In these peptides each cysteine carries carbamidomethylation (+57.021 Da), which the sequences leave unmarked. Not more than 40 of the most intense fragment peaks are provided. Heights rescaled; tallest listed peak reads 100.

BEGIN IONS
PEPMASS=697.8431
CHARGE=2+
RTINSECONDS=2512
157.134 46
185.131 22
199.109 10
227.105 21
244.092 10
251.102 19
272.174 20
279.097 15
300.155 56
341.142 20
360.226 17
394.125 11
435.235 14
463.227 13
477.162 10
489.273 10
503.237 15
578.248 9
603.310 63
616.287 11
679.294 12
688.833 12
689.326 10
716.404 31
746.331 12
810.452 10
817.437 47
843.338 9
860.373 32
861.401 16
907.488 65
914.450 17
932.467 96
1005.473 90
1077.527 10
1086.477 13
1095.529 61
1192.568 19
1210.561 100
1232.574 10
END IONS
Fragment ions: 360.226 -> y3 +NVK | 489.273 -> y4 +E | 603.310 -> y5 +N | 716.404 -> y6 +L | 817.437 -> y7 +T | 932.467 -> y8 +D | 1095.529 -> y9 +Y | 1210.561 -> y10 +D | 185.131 -> b2 +AL | 300.155 -> b3 +D | 463.227 -> b4 +Y | 578.248 -> b5 +D | 679.294 -> b6 +T | 914.450 -> y8-H2O | 1077.527 -> y9-H2O | 1192.568 -> y10-H2O | 157.134 -> a2 | 688.833 -> parent-H2O++ | 689.326 -> parent-NH3++ | 244.092 -> int(NE) | 251.102 -> int(DY-CO) | 279.097 -> int(DY) | 394.125 -> int(DYD)
Proposed peptide: ALDYDTLNENVK [firm, 99%]
Monoisotopic mass: 1393.6725 Da | Error: -0.6 ppm | Explained intensity: 65% | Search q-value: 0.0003 | Organism: Arabidopsis thaliana | Neutral mass: 1393.672 Da

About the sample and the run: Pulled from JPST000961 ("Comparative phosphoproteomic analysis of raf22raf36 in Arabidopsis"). The sample was taken from Arabidopsis thaliana. Proteins were cut into peptides with trypsin. Instrument of acquisition: TripleTOF 5600.